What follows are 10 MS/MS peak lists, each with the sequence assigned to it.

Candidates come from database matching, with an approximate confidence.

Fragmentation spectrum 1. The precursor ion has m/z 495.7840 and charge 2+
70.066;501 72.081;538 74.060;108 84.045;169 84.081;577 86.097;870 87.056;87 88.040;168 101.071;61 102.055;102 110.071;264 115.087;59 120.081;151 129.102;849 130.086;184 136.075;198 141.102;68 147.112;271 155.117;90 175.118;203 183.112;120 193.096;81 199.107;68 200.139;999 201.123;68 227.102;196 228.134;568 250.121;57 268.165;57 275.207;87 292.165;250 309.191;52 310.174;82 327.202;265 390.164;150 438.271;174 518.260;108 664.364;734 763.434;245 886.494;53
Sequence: NLVPEYKK [confident, 99%]
Explained peaks:
70.066;501 [Imm-P] 72.081;538 [Imm-V] 74.060;108 [n/a] 84.045;169 [Imm-E-H2O] 84.081;577 [Imm-K-NH3] 86.097;870 [Imm-L/I] 87.056;87 [a1] 88.040;168 [n/a] 101.071;61 [n/a] 102.055;102 [Imm-E] 110.071;264 [n/a] 115.087;59 [n/a] 120.081;151 [n/a] 129.102;849 [y1-H2O] 130.086;184 [y1-NH3] 136.075;198 [Imm-Y] 141.102;68 [n/a] 147.112;271 [y1] 155.117;90 [n/a] 175.118;203 [n/a] 183.112;120 [n/a] 193.096;81 [n/a] 199.107;68 [int(PE-CO)] 200.139;999 [a2] 201.123;68 [n/a] 227.102;196 [int(PE)] 228.134;568 [b2] 250.121;57 [n/a] 268.165;57 [n/a] 275.207;87 [y2] 292.165;250 [int(YK)] 309.191;52 [b3-H2O] 310.174;82 [b3-NH3] 327.202;265 [b3] 390.164;150 [int(PEY)] 438.271;174 [y3] 518.260;108 [int(PEYK)] 664.364;734 [y5] 763.434;245 [y6] 886.494;53 [n/a]

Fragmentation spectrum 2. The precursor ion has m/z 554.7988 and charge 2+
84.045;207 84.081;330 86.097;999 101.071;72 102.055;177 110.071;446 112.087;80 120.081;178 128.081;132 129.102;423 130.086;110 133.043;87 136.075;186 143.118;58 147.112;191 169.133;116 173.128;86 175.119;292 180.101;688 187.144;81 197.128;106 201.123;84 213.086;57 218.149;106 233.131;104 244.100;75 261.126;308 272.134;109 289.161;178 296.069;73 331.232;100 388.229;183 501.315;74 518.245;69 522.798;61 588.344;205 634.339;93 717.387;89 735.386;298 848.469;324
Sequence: IM(+15.99)ITSSELAK [confident, 99%]
Explained peaks:
84.045;207 [Imm-E-H2O] 84.081;330 [Imm-K-NH3] 86.097;999 [Imm-L/I] 101.071;72 [n/a] 102.055;177 [Imm-E] 110.071;446 [n/a] 112.087;80 [n/a] 120.081;178 [n/a] 128.081;132 [n/a] 129.102;423 [y1-H2O] 130.086;110 [y1-NH3] 133.043;87 [n/a] 136.075;186 [n/a] 143.118;58 [n/a] 147.112;191 [y1] 169.133;116 [n/a] 173.128;86 [n/a] 175.119;292 [n/a] 180.101;688 [n/a] 187.144;81 [n/a] 197.128;106 [b2-CH4SO] 201.123;84 [y2-NH3] 213.086;57 [n/a] 218.149;106 [y2] 233.131;104 [a2] 244.100;75 [n/a] 261.126;308 [b2] 272.134;109 [n/a] 289.161;178 [n/a] 296.069;73 [n/a] 331.232;100 [y3] 388.229;183 [n/a] 501.315;74 [n/a] 518.245;69 [n/a] 522.798;61 [parent-CH4SO 2+] 588.344;205 [n/a] 634.339;93 [y6] 717.387;89 [n/a] 735.386;298 [y7] 848.469;324 [y8]

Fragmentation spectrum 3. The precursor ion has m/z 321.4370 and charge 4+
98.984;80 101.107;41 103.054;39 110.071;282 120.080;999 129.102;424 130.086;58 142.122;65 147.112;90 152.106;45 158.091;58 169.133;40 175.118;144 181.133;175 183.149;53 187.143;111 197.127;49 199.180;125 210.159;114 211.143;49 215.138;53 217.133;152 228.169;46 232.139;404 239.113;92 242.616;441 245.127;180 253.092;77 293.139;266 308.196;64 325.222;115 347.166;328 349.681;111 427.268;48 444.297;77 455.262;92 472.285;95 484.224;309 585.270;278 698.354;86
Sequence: KVPFILTHDGR [confident, 99%]
Explained peaks:
98.984;80 [n/a] 101.107;41 [a1] 103.054;39 [n/a] 110.071;282 [Imm-H] 120.080;999 [Imm-F] 129.102;424 [n/a] 130.086;58 [n/a] 142.122;65 [n/a] 147.112;90 [n/a] 152.106;45 [n/a] 158.091;58 [y1-NH3] 169.133;40 [int(VP-CO)] 175.118;144 [y1] 181.133;175 [n/a] 183.149;53 [n/a] 187.143;111 [int(LT-CO)] 197.127;49 [int(VP)] 199.180;125 [n/a] 210.159;114 [b2-H2O] 211.143;49 [b2-NH3] 215.138;53 [int(LT)] 217.133;152 [int(PF-CO)] 228.169;46 [b2] 232.139;404 [y2] 239.113;92 [int(TH)] 242.616;441 [y4 2+] 245.127;180 [int(PF)] 253.092;77 [int(HD)] 293.139;266 [y5 2+] 308.196;64 [b3-NH3] 325.222;115 [b3] 347.166;328 [y3] 349.681;111 [y6 2+] 427.268;48 [n/a] 444.297;77 [a4] 455.262;92 [b4-NH3] 472.285;95 [b4] 484.224;309 [y4] 585.270;278 [y5] 698.354;86 [y6]

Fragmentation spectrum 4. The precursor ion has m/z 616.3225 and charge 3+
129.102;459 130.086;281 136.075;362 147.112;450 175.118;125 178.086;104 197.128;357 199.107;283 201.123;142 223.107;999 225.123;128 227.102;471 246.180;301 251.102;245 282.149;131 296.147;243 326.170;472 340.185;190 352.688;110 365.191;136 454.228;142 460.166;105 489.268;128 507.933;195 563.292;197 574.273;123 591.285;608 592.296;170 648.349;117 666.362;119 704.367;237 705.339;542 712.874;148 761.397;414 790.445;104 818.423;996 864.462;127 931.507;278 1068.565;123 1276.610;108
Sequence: (-17.03)-QITPELNHILSENEVK [confident, 99%]
Explained peaks:
129.102;459 [y1-H2O] 130.086;281 [y1-NH3] 136.075;362 [n/a] 147.112;450 [y1] 175.118;125 [n/a] 178.086;104 [n/a] 197.128;357 [a2] 199.107;283 [int(TP)] 201.123;142 [int(LS)] 223.107;999 [n/a] 225.123;128 [b2] 227.102;471 [int(PE)] 246.180;301 [y2] 251.102;245 [n/a] 282.149;131 [n/a] 296.147;243 [n/a] 326.170;472 [b3] 340.185;190 [int(PEL)] 352.688;110 [n/a] 365.191;136 [int(LNH)] 454.228;142 [int(PELN)] 460.166;105 [int(SENE)] 489.268;128 [y4] 507.933;195 [y13 3+] 563.292;197 [n/a] 574.273;123 [n/a] 591.285;608 [int(PELNH)] 592.296;170 [n/a] 648.349;117 [y11 2+] 666.362;119 [n/a] 704.367;237 [int(PELNHI)] 705.339;542 [y6] 712.874;148 [y12 2+] 761.397;414 [y13 2+] 790.445;104 [n/a] 818.423;996 [y7] 864.462;127 [n/a] 931.507;278 [y8] 1068.565;123 [y9] 1276.610;108 [n/a]

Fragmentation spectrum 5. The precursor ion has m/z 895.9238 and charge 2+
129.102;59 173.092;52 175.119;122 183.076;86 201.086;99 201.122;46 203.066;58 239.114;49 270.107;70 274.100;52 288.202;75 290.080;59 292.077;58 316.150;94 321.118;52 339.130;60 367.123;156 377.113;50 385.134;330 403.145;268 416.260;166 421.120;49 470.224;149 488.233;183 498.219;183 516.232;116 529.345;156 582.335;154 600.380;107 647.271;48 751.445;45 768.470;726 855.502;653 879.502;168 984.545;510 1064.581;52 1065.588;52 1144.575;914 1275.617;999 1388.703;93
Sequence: EASDIMC(+57.02)ESPAALQLR [confident, 99%]
Explained peaks:
129.102;59 [n/a] 173.092;52 [a2] 175.119;122 [y1] 183.076;86 [b2-H2O] 201.086;99 [b2] 201.122;46 [n/a] 203.066;58 [int(SD)] 239.114;49 [n/a] 270.107;70 [b3-H2O] 274.100;52 [n/a] 288.202;75 [y2] 290.080;59 [int(C(+57.02)E)] 292.077;58 [int(MC(+57.02))] 316.150;94 [int(SDI)] 321.118;52 [n/a] 339.130;60 [n/a] 367.123;156 [n/a] 377.113;50 [int(C(+57.02)ES)] 385.134;330 [b4-H2O] 403.145;268 [b4] 416.260;166 [y3] 421.120;49 [int(MC(+57.02)E)] 470.224;149 [n/a] 488.233;183 [a5] 498.219;183 [b5-H2O] 516.232;116 [b5] 529.345;156 [y4] 582.335;154 [n/a] 600.380;107 [y5] 647.271;48 [b6] 751.445;45 [y7-NH3] 768.470;726 [y7] 855.502;653 [y8] 879.502;168 [n/a] 984.545;510 [y9] 1064.581;52 [n/a] 1065.588;52 [n/a] 1144.575;914 [y10] 1275.617;999 [y11] 1388.703;93 [y12]

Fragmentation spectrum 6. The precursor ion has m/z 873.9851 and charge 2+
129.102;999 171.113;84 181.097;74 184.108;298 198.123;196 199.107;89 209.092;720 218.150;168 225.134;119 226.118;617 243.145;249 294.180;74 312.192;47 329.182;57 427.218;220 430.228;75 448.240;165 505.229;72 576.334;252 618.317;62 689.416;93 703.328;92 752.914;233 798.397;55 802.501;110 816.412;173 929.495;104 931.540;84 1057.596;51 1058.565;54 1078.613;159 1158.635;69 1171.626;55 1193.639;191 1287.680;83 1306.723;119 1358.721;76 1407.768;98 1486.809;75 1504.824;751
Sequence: NKPTLDFELIKTEAK [confident, 99%]
Explained peaks:
129.102;999 [y1-H2O] 171.113;84 [int(PT-CO)] 181.097;74 [int(PT-H2O)] 184.108;298 [n/a] 198.123;196 [n/a] 199.107;89 [int(PT)] 209.092;720 [n/a] 218.150;168 [y2] 225.134;119 [b2-H2O] 226.118;617 [b2-NH3] 243.145;249 [b2] 294.180;74 [int(PTL-H2O)] 312.192;47 [int(PTL)] 329.182;57 [y3-H2O] 427.218;220 [int(PTLD)] 430.228;75 [y4-H2O] 448.240;165 [y4] 505.229;72 [int(LDFE)] 576.334;252 [y5] 618.317;62 [n/a] 689.416;93 [y6] 703.328;92 [int(PTLDFE)] 752.914;233 [y13 2+] 798.397;55 [n/a] 802.501;110 [y7] 816.412;173 [n/a] 929.495;104 [n/a] 931.540;84 [y8] 1057.596;51 [n/a] 1058.565;54 [n/a] 1078.613;159 [y9] 1158.635;69 [n/a] 1171.626;55 [b10] 1193.639;191 [y10] 1287.680;83 [n/a] 1306.723;119 [y11] 1358.721;76 [n/a] 1407.768;98 [y12] 1486.809;75 [y13-H2O] 1504.824;751 [y13]

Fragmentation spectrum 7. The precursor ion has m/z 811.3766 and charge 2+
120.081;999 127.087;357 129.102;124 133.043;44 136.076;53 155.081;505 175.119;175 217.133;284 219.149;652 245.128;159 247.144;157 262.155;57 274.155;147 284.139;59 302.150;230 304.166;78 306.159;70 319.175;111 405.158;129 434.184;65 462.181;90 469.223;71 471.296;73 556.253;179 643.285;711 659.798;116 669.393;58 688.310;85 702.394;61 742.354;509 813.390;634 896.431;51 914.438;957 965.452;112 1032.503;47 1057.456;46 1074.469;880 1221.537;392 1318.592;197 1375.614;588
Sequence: FVGPFC(+57.02)TAVSSYMR [confident, 99%]
Explained peaks:
120.081;999 [Imm-F] 127.087;357 [int(GP-CO)] 129.102;124 [n/a] 133.043;44 [Imm-C(cam)] 136.076;53 [Imm-Y] 155.081;505 [int(GP)] 175.119;175 [y1] 217.133;284 [int(PF-CO)] 219.149;652 [a2] 245.128;159 [int(PF)] 247.144;157 [b2] 262.155;57 [n/a] 274.155;147 [n/a] 284.139;59 [n/a] 302.150;230 [int(GPF)] 304.166;78 [b3] 306.159;70 [y2] 319.175;111 [n/a] 405.158;129 [int(PFC(+57.02))] 434.184;65 [n/a] 462.181;90 [int(GPFC(+57.02))] 469.223;71 [y3] 471.296;73 [n/a] 556.253;179 [y4] 643.285;711 [y5] 659.798;116 [y11 2+] 669.393;58 [n/a] 688.310;85 [y12 2+] 702.394;61 [n/a] 742.354;509 [y6] 813.390;634 [y7] 896.431;51 [y8-H2O] 914.438;957 [y8] 965.452;112 [n/a] 1032.503;47 [n/a] 1057.456;46 [n/a] 1074.469;880 [y9] 1221.537;392 [y10] 1318.592;197 [y11] 1375.614;588 [y12]

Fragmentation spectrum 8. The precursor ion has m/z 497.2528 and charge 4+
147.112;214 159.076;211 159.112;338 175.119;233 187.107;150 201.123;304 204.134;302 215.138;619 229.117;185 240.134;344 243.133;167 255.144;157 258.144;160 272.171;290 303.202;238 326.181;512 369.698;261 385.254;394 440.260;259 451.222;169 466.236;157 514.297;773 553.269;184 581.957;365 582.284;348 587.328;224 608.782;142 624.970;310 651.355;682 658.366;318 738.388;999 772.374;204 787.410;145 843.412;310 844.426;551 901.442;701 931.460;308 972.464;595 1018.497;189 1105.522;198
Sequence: IEGDRIVC(+57.02)AAYSHELPR [confident, 99%]
Explained peaks:
147.112;214 [n/a] 159.076;211 [n/a] 159.112;338 [n/a] 175.119;233 [y1] 187.107;150 [n/a] 201.123;304 [n/a] 204.134;302 [n/a] 215.138;619 [a2] 229.117;185 [n/a] 240.134;344 [n/a] 243.133;167 [b2] 255.144;157 [y2-NH3] 258.144;160 [n/a] 272.171;290 [y2] 303.202;238 [n/a] 326.181;512 [y5 2+] 369.698;261 [y6 2+] 385.254;394 [y3] 440.260;259 [n/a] 451.222;169 [n/a] 466.236;157 [n/a] 514.297;773 [y4] 553.269;184 [b5-H2O] 581.957;365 [y15 3+] 582.284;348 [n/a] 587.328;224 [n/a] 608.782;142 [n/a] 624.970;310 [y16 3+] 651.355;682 [y5] 658.366;318 [n/a] 738.388;999 [y6] 772.374;204 [n/a] 787.410;145 [n/a] 843.412;310 [n/a] 844.426;551 [n/a] 901.442;701 [y7] 931.460;308 [n/a] 972.464;595 [n/a] 1018.497;189 [n/a] 1105.522;198 [n/a]

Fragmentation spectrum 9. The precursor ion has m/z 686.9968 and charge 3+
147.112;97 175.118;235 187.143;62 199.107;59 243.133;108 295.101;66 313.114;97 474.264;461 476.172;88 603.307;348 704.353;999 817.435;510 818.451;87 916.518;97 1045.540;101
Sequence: ESNYMEFLEVLTEGLER [fairly confident, 90%]
Explained peaks:
147.112;97 [n/a] 175.118;235 [y1] 187.143;62 [n/a] 199.107;59 [n/a] 243.133;108 [int(LE)] 295.101;66 [n/a] 313.114;97 [b3-H2O] 474.264;461 [y4] 476.172;88 [b4-H2O] 603.307;348 [y5] 704.353;999 [y6] 817.435;510 [y7] 818.451;87 [n/a] 916.518;97 [n/a] 1045.540;101 [y9]

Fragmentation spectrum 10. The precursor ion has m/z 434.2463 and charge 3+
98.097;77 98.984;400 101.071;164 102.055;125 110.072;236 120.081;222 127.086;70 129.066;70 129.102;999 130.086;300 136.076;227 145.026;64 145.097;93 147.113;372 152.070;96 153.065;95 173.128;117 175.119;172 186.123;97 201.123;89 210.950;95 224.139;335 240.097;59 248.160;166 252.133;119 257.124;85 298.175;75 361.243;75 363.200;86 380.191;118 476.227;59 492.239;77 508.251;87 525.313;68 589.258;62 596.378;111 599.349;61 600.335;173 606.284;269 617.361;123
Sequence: IGKPSLVNETSR [fairly confident, 90%]
Explained peaks:
98.097;77 [n/a] 98.984;400 [n/a] 101.071;164 [n/a] 102.055;125 [Imm-E] 110.072;236 [n/a] 120.081;222 [n/a] 127.086;70 [n/a] 129.066;70 [n/a] 129.102;999 [n/a] 130.086;300 [n/a] 136.076;227 [n/a] 145.026;64 [n/a] 145.097;93 [n/a] 147.113;372 [n/a] 152.070;96 [n/a] 153.065;95 [n/a] 173.128;117 [n/a] 175.119;172 [y1] 186.123;97 [n/a] 201.123;89 [n/a] 210.950;95 [n/a] 224.139;335 [n/a] 240.097;59 [n/a] 248.160;166 [n/a] 252.133;119 [n/a] 257.124;85 [n/a] 298.175;75 [n/a] 361.243;75 [n/a] 363.200;86 [y3] 380.191;118 [n/a] 476.227;59 [n/a] 492.239;77 [y4] 508.251;87 [n/a] 525.313;68 [n/a] 589.258;62 [y5-NH3] 596.378;111 [b6] 599.349;61 [n/a] 600.335;173 [n/a] 606.284;269 [y5] 617.361;123 [n/a]

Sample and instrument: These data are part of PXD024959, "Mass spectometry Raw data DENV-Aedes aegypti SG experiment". The study's record names Aedes aegypti and Dengue virus. The study looks for Aedes aegypti salivary gland proteins that bind dengue virus particles. Sucrose-purified DENV2 virions were incubated with or without salivary gland extract, re-purified on a sucrose gradient and analysed by LC-MS/MS in three biological replicates. Candidate binders were then tested by RNAi in cells and mosquitoes. Proteins were cut into peptides with trypsin.